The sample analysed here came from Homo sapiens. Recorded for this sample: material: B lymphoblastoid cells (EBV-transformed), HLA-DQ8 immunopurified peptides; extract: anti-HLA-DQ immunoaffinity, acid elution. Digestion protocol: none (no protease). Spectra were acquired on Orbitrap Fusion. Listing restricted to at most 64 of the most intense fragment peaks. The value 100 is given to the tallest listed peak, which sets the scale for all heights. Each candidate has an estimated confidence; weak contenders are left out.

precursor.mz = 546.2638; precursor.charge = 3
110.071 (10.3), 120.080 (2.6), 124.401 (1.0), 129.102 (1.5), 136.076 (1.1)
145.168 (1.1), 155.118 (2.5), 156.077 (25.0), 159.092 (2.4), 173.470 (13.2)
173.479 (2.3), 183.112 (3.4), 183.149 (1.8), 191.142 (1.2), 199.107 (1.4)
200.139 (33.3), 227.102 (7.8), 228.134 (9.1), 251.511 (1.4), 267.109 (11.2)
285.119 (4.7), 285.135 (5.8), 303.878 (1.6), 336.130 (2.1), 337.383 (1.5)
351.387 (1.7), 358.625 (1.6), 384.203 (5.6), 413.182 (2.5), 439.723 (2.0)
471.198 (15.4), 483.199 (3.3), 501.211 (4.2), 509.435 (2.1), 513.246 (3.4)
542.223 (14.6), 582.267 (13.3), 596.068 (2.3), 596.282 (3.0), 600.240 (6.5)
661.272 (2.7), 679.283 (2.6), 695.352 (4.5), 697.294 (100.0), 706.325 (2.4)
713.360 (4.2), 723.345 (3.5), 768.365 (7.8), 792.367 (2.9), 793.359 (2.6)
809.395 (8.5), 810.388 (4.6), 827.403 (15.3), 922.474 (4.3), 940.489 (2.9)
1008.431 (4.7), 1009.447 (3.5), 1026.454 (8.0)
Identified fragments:
* 697.294 = y5
* 200.139 = a2
* 156.077 = y1
* 471.198 = y3
* 827.403 = b7
* 542.223 = int(PEWE)
* 267.109 = y2-H2O
* 110.071 = imm H
* 228.134 = b2
* 809.395 = b7-H2O
* 1026.454 = y8
* 227.102 = int(PE)
* 600.240 = y4
* 285.135 = int(FH)
* 384.203 = int(VFH)
* 1008.431 = y8-H2O
* 285.119 = y2
* 922.474 = b8-H2O
* 501.211 = int(FHES)
* 723.345 = b6-NH3
* 513.246 = int(VFHE)
* 792.367 = y6-H2O
* 940.489 = b8
* 679.283 = y5-H2O
* 120.080 = imm F
* 413.182 = int(PEW)
* 159.092 = imm W
* 199.107 = int(PE-CO)
Interpretation: NLVFHESIPEWEH, probability 99%
PTMs: none
Calculated monoisotopic mass: 1635.7682 Da
Intensity explained: 77%
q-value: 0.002
Source protein: Lysosomal acid lipase/cholesteryl ester hydrolase (LIPA, P38571)
Order taken from the database: N1-L2, V3-H5, E6-S7